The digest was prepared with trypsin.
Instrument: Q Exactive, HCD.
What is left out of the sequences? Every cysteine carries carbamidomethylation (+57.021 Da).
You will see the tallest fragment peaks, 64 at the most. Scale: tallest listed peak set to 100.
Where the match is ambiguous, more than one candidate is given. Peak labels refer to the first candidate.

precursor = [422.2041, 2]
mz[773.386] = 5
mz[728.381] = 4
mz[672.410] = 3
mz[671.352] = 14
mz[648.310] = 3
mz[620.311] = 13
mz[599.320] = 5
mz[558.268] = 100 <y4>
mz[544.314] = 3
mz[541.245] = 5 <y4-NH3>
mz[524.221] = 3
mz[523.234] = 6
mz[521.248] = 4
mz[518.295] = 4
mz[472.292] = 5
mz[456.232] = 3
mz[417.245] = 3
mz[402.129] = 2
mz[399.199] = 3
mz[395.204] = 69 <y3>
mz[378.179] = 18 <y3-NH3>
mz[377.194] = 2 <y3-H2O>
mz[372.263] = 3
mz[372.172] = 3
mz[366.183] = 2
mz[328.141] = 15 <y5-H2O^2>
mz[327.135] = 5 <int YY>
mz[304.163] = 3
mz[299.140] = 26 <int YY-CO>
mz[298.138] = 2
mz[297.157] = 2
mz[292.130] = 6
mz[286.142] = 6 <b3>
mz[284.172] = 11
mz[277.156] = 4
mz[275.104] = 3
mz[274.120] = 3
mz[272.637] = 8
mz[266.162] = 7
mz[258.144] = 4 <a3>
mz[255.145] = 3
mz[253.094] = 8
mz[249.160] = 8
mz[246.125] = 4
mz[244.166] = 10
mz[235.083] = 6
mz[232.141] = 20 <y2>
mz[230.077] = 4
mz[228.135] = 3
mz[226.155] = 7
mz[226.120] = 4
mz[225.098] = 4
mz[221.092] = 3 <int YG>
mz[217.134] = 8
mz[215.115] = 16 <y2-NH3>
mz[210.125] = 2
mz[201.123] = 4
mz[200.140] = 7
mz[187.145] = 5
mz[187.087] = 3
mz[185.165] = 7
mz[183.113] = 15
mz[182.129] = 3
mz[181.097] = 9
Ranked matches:
  LGDYYGR: 55%
Neutral mass: 842.394 Da